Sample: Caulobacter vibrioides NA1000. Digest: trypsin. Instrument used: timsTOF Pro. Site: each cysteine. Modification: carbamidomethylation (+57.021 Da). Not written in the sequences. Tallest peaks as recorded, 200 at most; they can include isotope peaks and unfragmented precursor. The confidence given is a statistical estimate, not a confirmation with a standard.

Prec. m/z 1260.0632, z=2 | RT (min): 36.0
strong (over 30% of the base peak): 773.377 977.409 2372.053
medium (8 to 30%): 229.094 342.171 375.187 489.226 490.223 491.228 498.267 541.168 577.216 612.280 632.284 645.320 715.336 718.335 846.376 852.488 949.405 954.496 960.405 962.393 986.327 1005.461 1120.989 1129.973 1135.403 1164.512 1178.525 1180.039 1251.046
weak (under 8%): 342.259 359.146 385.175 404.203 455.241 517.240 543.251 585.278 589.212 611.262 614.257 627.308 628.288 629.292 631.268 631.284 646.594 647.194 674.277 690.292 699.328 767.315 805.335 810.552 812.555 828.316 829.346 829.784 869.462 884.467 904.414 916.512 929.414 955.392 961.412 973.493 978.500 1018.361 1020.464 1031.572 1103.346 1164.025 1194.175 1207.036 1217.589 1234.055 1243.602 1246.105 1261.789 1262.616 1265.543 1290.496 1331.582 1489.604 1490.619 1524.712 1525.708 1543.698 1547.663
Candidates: {"MSALNNSGAMPNDDAGSLQGVNNIE": "99%"}
Mods: none
Formula: C100H163N31O41S2
Calculated mass: 2518.1064 Da
Precursor error: +2.2 ppm
Bonds covered: 11 of 24
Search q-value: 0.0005
Organism: Caulobacter vibrioides
Observed mass: 2518.112 Da
Order not shown by the fragments: M1-N5, S7-A9, P11-A15, S17-L18, G20-V21, N23-I24
Peak assignments: 375.19 y3, 489.23 y4, 645.32 y6, 773.38 y7, 973.49 y9, 517.24 b5, 631.28 b6, 846.38 b9, 977.41 b10, 1489.60 b15, 2372.05 b24, 627.31 y6-H2O, 628.29 y6-NH3, 614.26 b6-NH3, 829.35 b9-NH3, 1251.05 prec-H2O^2+, 229.09 internal NN, 1490.62 b15 isotope